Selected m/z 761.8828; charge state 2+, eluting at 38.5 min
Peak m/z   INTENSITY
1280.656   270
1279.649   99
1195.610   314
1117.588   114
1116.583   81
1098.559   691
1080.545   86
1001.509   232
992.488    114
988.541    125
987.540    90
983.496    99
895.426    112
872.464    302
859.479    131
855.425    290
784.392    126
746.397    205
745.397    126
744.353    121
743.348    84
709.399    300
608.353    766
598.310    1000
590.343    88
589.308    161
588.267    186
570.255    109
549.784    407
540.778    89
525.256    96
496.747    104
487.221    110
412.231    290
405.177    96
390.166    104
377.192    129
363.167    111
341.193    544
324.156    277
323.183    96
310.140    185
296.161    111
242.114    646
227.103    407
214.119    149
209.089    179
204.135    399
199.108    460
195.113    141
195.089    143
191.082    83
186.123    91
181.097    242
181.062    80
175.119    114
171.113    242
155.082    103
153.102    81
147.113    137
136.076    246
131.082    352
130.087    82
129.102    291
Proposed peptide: EPTPPEYTPVAHGK, 99%
Chemical formula: C69H103N17O22; Theoretical neutral mass: 1521.7464 Da; Protein match: Conserved domain protein (TDE_2737, Q73J39); Residues: 46-59; Protein's organism: Treponema denticola; Observed mass: 1521.751 Da; Peptide ends: one end was not made by the enzyme; Stretches of unproven order: E1-P2, P9-V10
Annotated peaks: 129.102 (y1-H2O); 130.087 (y1-NH3); 136.076 (immonium Y); 147.113 (y1); 171.113 (internal-VA); 186.123 (y2-H2O); 195.089 (internal-HG); 195.113 (internal-PP); 199.108 (a2); 204.135 (y2); 227.103 (b2); 296.161 (internal-PTP); 310.140 (b3-H2O); 323.183 (y3-H2O); 324.156 (internal-PPE); 341.193 (y3); 390.166 (internal-PEY); 412.231 (y4); 487.221 (internal-PPEY); 540.778 (y10-H2O++); 549.784 (y10++); 588.267 (internal-PPEYT); 589.308 (y11-H2O++); 598.310 (y11++); 608.353 (y6); 709.399 (y7); 872.464 (y8); 983.496 (y9-H2O); 1001.509 (y9); 1080.545 (y10-H2O); 1098.559 (y10); 1195.610 (y11)

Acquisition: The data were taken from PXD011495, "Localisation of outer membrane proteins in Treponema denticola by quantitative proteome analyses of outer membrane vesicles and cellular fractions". The sample is from Treponema denticola ATCC 35405. Sample details: strain: ATCC 35405. Digestion: trypsin. Acquisition: HCD on Q Exactive.